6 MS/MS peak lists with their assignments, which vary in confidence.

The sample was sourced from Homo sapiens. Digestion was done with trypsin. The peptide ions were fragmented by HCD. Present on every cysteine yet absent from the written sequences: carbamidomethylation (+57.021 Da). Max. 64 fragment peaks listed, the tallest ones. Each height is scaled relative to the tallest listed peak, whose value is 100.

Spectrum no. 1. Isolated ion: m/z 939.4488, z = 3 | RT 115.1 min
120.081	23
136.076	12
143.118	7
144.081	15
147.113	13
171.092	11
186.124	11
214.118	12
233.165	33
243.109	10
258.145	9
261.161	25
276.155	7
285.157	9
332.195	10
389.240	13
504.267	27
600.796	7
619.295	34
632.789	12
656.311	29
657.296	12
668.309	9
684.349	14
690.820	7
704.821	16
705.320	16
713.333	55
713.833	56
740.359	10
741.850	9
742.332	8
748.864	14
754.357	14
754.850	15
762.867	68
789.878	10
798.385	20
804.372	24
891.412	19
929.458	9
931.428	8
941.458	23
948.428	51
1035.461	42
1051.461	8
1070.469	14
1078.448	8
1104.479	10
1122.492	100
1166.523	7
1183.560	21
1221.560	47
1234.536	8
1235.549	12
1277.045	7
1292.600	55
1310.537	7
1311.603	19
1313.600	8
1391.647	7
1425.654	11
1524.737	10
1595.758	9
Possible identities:
1) LFATNHPECLQNVAVSSGSGQN(deam)DLEK	confident
PTMs: deamidation on N22
Precursor mass error: +5.8 ppm
Matched intensity: 79%
Cleavages seen: 19 of 25
Organism: Homo sapiens
Order not shown by the fragments: L1-F2, T4-H6, P7-C9, G20-Q21
Annotation:
* 147.113 = y1
* 276.155 = y2
* 389.240 = y3
* 504.267 = y4
* 619.295 = y5
* 804.372 = y7
* 891.412 = y8
* 948.428 = y9
* 1035.461 = y10
* 1122.492 = y11
* 1221.560 = y12
* 1292.600 = y13
* 261.161 = b2
* 332.195 = b3
* 684.349 = b6
* 1070.469 = b9
* 1183.560 = b10
* 1311.603 = b11
* 656.311 = b11(2+)
* 1425.654 = b12
* 713.333 = b12(2+)
* 1524.737 = b13
* 762.867 = b13(2+)
* 1595.758 = b14
* 798.385 = b14(2+)
* 258.145 = y2-H2O
* 1104.479 = y11-H2O
* 1166.523 = b10-NH3
* 704.821 = b12-NH3(2+)
* 754.357 = b13-NH3(2+)
* 789.878 = b14-NH3(2+)
* 233.165 = a2
* 186.124 = internal NV-CO
* 214.118 = internal NV
* 243.109 = internal QN
* 285.157 = internal NVA
* 120.081 = immonium F
* 705.320 = b12-NH3(2+) isotope
* 713.833 = b12(2+) isotope

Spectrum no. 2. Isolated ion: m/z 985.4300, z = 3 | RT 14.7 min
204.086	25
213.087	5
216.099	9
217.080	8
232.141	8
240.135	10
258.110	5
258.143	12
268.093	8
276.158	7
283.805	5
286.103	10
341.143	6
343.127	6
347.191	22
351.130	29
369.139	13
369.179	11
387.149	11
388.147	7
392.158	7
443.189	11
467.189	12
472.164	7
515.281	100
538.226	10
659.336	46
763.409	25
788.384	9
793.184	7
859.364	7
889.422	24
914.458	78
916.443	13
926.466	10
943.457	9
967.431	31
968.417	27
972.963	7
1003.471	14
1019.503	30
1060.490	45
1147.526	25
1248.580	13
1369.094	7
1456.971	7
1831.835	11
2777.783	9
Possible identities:
1) ESSTESSQ(deam)SAKPVSGQDTSGNTEGSPAAEK	tentative
2) ESSTESSQSAKPVSGQDTSGNTEGSPAAEK isolated at M+1	tentative
3) ESSTESSQSAKPVSGQ(deam)DTSGNTEGSPAAEK	doubtful
Organism: Homo sapiens
Annotation for the first candidate:
* 276.158 = y2
* 347.191 = y3
* 515.281 = y5
* 258.143 = y5(2+)
* 659.336 = y7
* 788.384 = y8
* 889.422 = y9
* 1003.471 = y10
* 1060.490 = y11
* 1147.526 = y12
* 1248.580 = y13
* 1831.835 = y19
* 217.080 = b2
* 859.364 = y18-NH3(2+)
* 286.103 = b3-H2O
* 387.149 = b4-H2O
* 967.431 = b20-H2O(2+)
* 216.099 = internal NT
* 240.135 = internal PAA
* 369.179 = internal PAAE
* 388.147 = internal SGQD

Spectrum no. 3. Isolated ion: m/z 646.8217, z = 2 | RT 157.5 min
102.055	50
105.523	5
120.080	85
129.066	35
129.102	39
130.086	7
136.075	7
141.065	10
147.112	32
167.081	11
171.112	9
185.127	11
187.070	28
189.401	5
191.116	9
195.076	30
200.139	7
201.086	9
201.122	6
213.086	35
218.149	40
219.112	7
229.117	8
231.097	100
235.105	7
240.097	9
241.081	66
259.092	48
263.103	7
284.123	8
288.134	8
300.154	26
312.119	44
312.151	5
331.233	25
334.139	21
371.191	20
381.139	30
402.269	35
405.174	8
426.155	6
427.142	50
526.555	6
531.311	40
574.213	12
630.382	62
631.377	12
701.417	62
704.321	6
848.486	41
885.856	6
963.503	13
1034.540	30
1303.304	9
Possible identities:
1) EQ(deam)ADFAVEALAK	confident
PTMs: deamidation on Q2
Precursor mass error: -0.6 ppm
Matched intensity: 81%
Cleavages seen: 10 of 11
Order not shown by the fragments: E1-Q2
Annotation:
* 147.112 = y1
* 218.149 = y2
* 331.233 = y3
* 402.269 = y4
* 531.311 = y5
* 630.382 = y6
* 701.417 = y7
* 848.486 = y8
* 963.503 = y9
* 1034.540 = y10
* 259.092 = b2
* 129.102 = y1-H2O
* 130.086 = y1-NH3
* 200.139 = y2-H2O
* 201.122 = y2-NH3
* 241.081 = b2-H2O
* 312.119 = b3-H2O
* 427.142 = b4-H2O
* 574.213 = b5-H2O
* 102.055 = a1
* 231.097 = a2
* 171.112 = internal AV
* 185.127 = internal AL
* 187.070 = internal AD
* 191.116 = internal FA-CO
* 201.086 = internal Q(deam)A
* 219.112 = internal FA
* 229.117 = internal VE
* 235.105 = internal DF-CO
* 263.103 = internal DF
* 300.154 = internal AVE
* 334.139 = internal ADF
* 371.191 = internal AVEA
* 405.174 = internal ADFA
* 120.080 = immonium F

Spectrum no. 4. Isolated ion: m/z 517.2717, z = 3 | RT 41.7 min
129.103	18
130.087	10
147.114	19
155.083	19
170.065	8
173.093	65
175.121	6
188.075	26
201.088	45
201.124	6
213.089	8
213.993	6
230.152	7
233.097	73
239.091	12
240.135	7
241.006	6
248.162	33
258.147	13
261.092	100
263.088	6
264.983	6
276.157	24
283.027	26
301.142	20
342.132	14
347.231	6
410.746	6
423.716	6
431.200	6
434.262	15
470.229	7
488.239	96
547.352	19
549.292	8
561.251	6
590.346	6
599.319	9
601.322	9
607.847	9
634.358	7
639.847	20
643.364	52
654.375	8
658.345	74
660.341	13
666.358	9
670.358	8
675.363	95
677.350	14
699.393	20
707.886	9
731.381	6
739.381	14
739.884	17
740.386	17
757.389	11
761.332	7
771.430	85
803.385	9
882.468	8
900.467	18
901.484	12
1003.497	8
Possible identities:
1) AEAGRM(ox)ELELSVTK	confident
PTMs: oxidation on M6
Precursor mass error: +7.4 ppm
Matched intensity: 36%
Cleavages seen: 9 of 13
Organism: Homo sapiens
Order not shown by the fragments: G4-E7, L8-E9
Annotation:
* 147.114 = y1
* 248.162 = y2
* 347.231 = y3
* 434.262 = y4
* 547.352 = y5
* 639.847 = y11(2+)
* 675.363 = y12(2+)
* 739.884 = y13(2+)
* 201.088 = b2
* 761.332 = b7
* 129.103 = y1-H2O
* 130.087 = y1-NH3
* 230.152 = y2-H2O
* 607.847 = y11-CH4SO(2+)
* 643.364 = y12-CH4SO(2+)
* 666.358 = y12-H2O(2+)
* 707.886 = y13-CH4SO(2+)
* 173.093 = a2
* 740.386 = y13(2+) isotope

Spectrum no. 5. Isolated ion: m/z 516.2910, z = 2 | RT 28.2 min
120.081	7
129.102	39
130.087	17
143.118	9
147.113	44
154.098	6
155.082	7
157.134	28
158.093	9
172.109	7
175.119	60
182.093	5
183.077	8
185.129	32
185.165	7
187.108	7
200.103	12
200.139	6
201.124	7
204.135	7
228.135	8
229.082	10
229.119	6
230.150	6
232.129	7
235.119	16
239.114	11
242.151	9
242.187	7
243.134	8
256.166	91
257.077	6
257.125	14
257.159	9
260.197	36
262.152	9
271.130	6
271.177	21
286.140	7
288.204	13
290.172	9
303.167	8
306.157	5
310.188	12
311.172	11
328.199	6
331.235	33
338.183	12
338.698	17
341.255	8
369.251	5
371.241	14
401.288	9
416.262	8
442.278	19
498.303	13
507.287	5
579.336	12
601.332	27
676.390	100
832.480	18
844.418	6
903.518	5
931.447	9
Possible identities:
1) QAGVPHAPVR	confident
PTMs: none
Precursor mass error: +0.2 ppm
Matched intensity: 36%
Cleavages seen: 8 of 9
Organism: Homo sapiens
Order not shown by the fragments: P8-V9
Annotation:
* 175.119 = y1
* 371.241 = y3
* 442.278 = y4
* 579.336 = y5
* 290.172 = y5(2+)
* 676.390 = y6
* 338.698 = y6(2+)
* 832.480 = y8
* 903.518 = y9
* 200.103 = b2
* 257.125 = b3
* 158.093 = y1-NH3
* 257.159 = y2-NH3
* 182.093 = b2-H2O
* 183.077 = b2-NH3
* 239.114 = b3-H2O
* 338.183 = b4-H2O
* 172.109 = a2
* 507.287 = precursor-H2O(2+)
* 228.135 = internal AGV
* 306.157 = internal PHA

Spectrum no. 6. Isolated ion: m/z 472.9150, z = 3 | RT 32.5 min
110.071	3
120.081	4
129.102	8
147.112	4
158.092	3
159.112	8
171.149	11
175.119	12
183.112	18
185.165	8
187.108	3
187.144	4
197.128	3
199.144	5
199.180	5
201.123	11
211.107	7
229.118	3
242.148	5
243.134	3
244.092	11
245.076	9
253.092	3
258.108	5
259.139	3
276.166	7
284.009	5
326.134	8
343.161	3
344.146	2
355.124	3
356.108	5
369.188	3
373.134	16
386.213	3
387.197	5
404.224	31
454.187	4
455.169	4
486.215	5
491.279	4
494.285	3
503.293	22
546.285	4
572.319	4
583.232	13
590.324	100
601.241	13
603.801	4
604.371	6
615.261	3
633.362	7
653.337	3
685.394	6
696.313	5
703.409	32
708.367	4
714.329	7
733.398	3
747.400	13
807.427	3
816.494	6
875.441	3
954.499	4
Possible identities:
1) EVDQQ(deam)LLSVQTR	leaning
2) EVDQ(deam)QLLSVQTR	doubtful
Positional isomers that this scan does not fully resolve.
Organism: Homo sapiens
Annotation for the first candidate:
* 175.119 = y1
* 276.166 = y2
* 404.224 = y3
* 503.293 = y4
* 590.324 = y5
* 703.409 = y6
* 816.494 = y7
* 229.118 = b2
* 344.146 = b3
* 601.241 = b5
* 714.329 = b6
* 158.092 = y1-NH3
* 259.139 = y2-NH3
* 386.213 = y3-H2O
* 387.197 = y3-NH3
* 572.319 = y5-H2O
* 685.394 = y6-H2O
* 211.107 = b2-H2O
* 326.134 = b3-H2O
* 583.232 = b5-H2O
* 696.313 = b6-H2O
* 201.123 = a2
* 159.112 = internal SV-CO
* 187.108 = internal SV
* 243.134 = internal Q(deam)L
* 244.092 = internal DQ
* 258.108 = internal QQ(deam)
* 343.161 = internal VDQ
* 373.134 = internal DQQ(deam)
* 486.215 = internal DQQ(deam)L